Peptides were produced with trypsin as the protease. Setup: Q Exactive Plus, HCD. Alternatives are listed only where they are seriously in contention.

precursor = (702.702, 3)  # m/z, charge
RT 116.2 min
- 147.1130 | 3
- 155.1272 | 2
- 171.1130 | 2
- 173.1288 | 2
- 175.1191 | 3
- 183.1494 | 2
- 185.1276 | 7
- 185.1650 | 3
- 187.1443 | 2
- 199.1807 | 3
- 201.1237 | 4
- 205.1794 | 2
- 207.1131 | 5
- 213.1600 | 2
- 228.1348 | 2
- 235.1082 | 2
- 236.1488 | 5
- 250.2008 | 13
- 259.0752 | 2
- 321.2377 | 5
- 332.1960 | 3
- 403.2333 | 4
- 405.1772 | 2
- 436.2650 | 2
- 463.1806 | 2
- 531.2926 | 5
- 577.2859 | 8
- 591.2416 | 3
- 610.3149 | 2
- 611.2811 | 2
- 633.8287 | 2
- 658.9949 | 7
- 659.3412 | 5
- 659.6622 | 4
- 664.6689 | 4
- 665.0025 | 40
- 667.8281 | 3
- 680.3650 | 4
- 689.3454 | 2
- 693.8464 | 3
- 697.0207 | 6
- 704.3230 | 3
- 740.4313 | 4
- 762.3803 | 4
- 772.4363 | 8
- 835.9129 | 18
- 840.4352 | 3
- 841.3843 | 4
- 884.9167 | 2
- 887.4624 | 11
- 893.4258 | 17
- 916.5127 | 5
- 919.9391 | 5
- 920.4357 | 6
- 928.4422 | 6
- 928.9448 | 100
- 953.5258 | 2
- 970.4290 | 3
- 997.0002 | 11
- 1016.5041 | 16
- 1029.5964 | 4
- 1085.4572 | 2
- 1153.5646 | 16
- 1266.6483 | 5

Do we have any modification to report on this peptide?
Yes, this peptide carries a heavy SILAC label on K2 and a heavy SILAC label on R17.

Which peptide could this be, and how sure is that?
1) IK(+8)ADFEQLHEDLQQAFR(+10) - probable, 90%

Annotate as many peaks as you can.
185.1276 [y1] | 250.2008 [b2] | 321.2377 [b3] | 332.1960 [y2] | 403.2333 [y3] | 405.1772 [int. FEQ] | 436.2650 [b4] | 463.1806 [int. ADFE] | 531.2926 [y4] | 577.2859 [y9++] | 610.3149 [b10++] | 633.8287 [y10++] | 665.0025 [y16+++] | 667.8281 [b11++] | 689.3454 [y11-NH3++] | 697.0207 [p-NH3+++] | 762.3803 [y12++] | 772.4363 [y6] | 835.9129 [y13++] | 840.4352 [b7] | 884.9167 [y14-NH3++] | 887.4624 [y7] | 893.4258 [y14++] | 919.9391 [y15-H2O++] | 920.4357 [y15-NH3++] | 928.9448 [y15++] | 953.5258 [b8] | 997.0002 [y16++] | 1016.5041 [y8] | 1153.5646 [y9] | 1266.6483 [y10]